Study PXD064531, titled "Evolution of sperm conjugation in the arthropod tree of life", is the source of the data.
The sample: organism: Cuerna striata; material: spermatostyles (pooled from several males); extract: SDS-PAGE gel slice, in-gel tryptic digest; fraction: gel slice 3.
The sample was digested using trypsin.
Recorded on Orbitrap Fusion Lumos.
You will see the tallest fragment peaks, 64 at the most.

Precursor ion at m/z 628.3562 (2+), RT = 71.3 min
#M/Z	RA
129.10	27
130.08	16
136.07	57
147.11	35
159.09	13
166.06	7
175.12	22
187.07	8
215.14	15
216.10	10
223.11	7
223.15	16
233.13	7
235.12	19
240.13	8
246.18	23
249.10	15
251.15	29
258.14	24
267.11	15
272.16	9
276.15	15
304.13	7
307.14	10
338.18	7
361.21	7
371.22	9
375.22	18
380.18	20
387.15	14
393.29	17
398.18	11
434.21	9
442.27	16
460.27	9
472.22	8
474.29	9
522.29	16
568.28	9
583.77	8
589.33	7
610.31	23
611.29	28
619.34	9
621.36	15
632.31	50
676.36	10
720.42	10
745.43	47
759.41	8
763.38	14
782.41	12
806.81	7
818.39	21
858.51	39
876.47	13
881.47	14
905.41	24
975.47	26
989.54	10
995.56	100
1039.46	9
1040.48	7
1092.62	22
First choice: YPHLSIAVVEK [very high]
Formula: C59H94N14O16; Precursor mass error: +0.5 ppm; Explained intensity: 42%; Bonds covered: 8 of 10; From protein: L-2-hydroxyglutarate dehydrogenase, mitochondrial (g.32141, A0A1B6GLC0); Location: 65-75; Stretches of unproven order: S5-A7
Assignments:
* 995.56 = y9
* 136.07 = imm(Y)
* 745.43 = y7
* 858.51 = y8
* 147.11 = y1
* 129.10 = y1-H2O
* 258.14 = y2-H2O
* 1092.62 = y10
* 375.22 = y3
* 130.08 = y1-NH3
* 276.15 = y2
* 881.47 = b8
* 782.41 = b7
* 398.18 = b3
* 371.22 = int(SIAV)
* 474.29 = y4
* 619.34 = precursor-H2O^2
* 338.18 = int(HLS)
* 233.13 = a2